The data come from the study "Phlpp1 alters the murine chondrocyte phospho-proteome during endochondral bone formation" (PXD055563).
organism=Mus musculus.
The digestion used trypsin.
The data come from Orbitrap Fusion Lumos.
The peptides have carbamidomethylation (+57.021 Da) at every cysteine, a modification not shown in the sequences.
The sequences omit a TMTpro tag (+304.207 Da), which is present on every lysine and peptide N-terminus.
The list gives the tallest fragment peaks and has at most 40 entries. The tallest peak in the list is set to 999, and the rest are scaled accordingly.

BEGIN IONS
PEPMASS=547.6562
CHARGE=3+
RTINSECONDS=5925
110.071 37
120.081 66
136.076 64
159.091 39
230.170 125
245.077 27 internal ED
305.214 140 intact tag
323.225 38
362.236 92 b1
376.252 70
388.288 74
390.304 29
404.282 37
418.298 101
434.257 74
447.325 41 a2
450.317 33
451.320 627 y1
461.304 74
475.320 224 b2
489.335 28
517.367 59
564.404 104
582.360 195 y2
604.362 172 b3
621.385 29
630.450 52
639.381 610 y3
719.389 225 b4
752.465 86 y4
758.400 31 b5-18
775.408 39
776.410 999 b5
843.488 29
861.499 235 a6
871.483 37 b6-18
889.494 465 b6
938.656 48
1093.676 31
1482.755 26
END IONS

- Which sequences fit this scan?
  GLEDGLLGMK, probability 99%

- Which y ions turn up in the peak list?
  y1, y2, y3 and y4.

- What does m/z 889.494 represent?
  That peak, m/z 889.494, is b6: the first 6 residues (GLEDGL), charge 1+.

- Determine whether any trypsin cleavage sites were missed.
  No site was missed.